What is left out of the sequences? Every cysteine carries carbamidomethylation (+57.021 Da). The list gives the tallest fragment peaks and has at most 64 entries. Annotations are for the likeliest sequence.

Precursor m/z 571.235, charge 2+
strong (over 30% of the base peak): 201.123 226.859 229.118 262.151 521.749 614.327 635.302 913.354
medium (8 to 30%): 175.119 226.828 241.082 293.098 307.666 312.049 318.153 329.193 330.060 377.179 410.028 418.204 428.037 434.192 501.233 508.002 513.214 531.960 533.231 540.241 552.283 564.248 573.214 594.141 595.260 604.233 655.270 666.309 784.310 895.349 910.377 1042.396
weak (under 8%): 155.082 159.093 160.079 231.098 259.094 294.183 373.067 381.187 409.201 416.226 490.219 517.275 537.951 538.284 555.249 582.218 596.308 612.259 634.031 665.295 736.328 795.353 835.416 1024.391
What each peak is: 913.354: y7 | 201.123: a2 | 262.151: y2 | 229.118: b2 | 1042.396: y8 | 784.310: y6 | 655.270: y5 | 540.241: y4 | 175.119: y1 | 895.349: y7-18 | 377.179: y3 | 1024.391: y8-18
Rank 1: VEEEDYDSR
ID confidence: very high, 99%
Chemical formula: C46H68N12O22 | Intensity explained: 30% | Bonds covered: 8 of 8 | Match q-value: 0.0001 | Protein: Trifunctional NAD biosynthesis/regulator protein NadR (nadR, P27278) | Location: 386-394 | Observed mass: 1140.455 Da

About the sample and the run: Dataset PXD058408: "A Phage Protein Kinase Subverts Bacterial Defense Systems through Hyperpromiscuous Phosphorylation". Taxon: Escherichia coli. Sample details: material: cells. Protease used: trypsin. Precursors were fragmented using HCD.